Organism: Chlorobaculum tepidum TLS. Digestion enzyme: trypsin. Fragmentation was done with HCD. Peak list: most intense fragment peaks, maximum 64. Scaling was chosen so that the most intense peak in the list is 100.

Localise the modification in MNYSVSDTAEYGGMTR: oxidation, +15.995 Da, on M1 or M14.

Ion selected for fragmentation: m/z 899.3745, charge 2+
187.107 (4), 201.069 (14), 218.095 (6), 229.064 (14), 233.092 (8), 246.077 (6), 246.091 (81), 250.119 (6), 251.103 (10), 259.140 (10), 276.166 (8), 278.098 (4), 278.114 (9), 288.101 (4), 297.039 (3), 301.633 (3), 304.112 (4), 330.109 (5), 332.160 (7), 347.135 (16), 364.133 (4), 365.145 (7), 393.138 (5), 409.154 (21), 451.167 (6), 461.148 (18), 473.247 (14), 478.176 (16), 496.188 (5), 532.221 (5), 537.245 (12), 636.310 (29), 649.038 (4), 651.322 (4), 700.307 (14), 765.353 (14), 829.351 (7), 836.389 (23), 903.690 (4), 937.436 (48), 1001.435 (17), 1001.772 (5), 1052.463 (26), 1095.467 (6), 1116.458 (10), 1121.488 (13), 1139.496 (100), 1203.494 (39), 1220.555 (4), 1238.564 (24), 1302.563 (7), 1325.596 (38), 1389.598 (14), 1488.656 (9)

b2 at 246.091, b3 at 409.154 and y11 at 1203.494 will fit M14 but will not fit M1. It sits on M14: MNYSVSDTAEYGGM[Oxidation]TR.

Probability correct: 99%
Fragment matches: 1139.496 y11-CH4SO | 246.091 b2 | 937.436 y9-CH4SO | 1203.494 y11 | 1325.596 y13-CH4SO | 636.310 y6-CH4SO | 1052.463 y10-CH4SO | 1238.564 y12-CH4SO | 836.389 y8-CH4SO | 409.154 b3 | 1001.435 y9 | 478.176 b4-H2O | 347.135 int. NYS-H2O | 229.064 b2-NH3 | 765.353 y7-CH4SO | 473.247 y5-CH4SO | 1389.598 y13 | 700.307 y6 | 537.245 y5 | 259.140 y2-NH3 | 1116.458 y10 | 1488.656 y14-CH4SO | 278.114 int. YGG | 276.166 y2 | 829.351 y7 | 1302.563 y12 | 365.145 int. NYS | 218.095 a2 | 496.188 b4 | 304.112 int. SDT